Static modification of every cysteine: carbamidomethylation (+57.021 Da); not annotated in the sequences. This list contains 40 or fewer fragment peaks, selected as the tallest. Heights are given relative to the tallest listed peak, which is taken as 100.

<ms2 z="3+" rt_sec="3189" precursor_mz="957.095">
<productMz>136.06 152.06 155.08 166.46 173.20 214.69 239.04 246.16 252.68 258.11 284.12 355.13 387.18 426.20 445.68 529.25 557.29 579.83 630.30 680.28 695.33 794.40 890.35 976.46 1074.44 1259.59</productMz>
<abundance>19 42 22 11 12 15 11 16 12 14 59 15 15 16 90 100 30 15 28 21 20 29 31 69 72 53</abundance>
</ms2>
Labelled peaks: y4 (529.25) | y7 +PPS(ph) (890.35) | y7^2+ (445.68) | y9 +PS (1074.44) | b4 (387.18) | b6 +GL (557.29) | y6-98 (695.33) | y9-98 (976.46) | y12-98 (1259.59) | y12-98^2+ (630.30) | b5-18 (426.20) | internal PG (155.08) | internal PGE (284.12)
Putative peptide: SGELGLPGAPESSTASAPGEPSPPS(ph)PPCR [high, 90%]
Modifications: phosphorylation on S25; Formula: C117H186N33O47PS; Bond coverage: 5 of 28; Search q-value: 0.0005; Protein's organism: Homo sapiens; Order taken from the database: S1-L4, G5-L6, P7-E20, P21-S22, P23-S25, P26-R29

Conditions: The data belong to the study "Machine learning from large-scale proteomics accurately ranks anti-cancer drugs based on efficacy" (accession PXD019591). The sample was prepared from Homo sapiens. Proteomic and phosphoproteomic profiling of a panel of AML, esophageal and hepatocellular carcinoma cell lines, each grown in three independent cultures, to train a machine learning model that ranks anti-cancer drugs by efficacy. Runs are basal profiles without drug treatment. The sample: material: cancer cell line. Protein digestion was performed with trypsin. Data were collected on Q Exactive Plus.